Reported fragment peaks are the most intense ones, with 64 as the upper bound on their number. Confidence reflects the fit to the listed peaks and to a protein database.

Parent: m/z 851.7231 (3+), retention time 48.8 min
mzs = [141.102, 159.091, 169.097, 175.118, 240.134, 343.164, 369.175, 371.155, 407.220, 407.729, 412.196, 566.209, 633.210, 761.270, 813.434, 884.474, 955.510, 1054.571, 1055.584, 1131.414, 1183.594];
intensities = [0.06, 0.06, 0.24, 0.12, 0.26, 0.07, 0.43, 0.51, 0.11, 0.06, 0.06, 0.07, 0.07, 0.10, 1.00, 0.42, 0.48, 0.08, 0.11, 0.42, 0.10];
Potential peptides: {"PSGEPGC(cam)SC(cam)AQPAAEVAAPGWAQVR": "good"}
Modifications: carbamidomethylation on C7 and carbamidomethylation on C9 | Chemical formula: C107H165N33O36S2 | Theoretical neutral mass: 2552.1536 Da | Precursor error: -2.4 ppm | Intensity explained: 90% | Cleavages seen: 7 of 24 | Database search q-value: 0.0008 | Source protein: Extracellular serine/threonine protein kinase FAM20C (FAM20C, Q8IXL6) | Taxon: Homo sapiens | Observed mass: 2552.147 Da
Ion assignments: 175.12 (y1 +R) | 813.43 (y7) | 407.22 (y7(2+)) | 884.47 (y8 +A) | 955.51 (y9 +A) | 1054.57 (y10 +V) | 371.16 (b4) | 1131.41 (b11) | 141.10 (PA-CO internal) | 169.10 (PA internal) | 240.13 (PAA internal) | 369.18 (PAAE internal) | 412.20 (APGW internal) | 633.21 (PGC(cam)SC(cam)A internal) | 159.09 (imm(W))

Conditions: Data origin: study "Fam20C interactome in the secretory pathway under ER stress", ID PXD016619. Species sampled: Homo sapiens. The sample: strain: HepG2; material: cells; genotype: FLAG-tagged Fam20C overexpression; extract: anti-FLAG immunoprecipitation, in-gel digest. Protein cleavage by trypsin. Instrument: Q Exactive (fragmentation by HCD).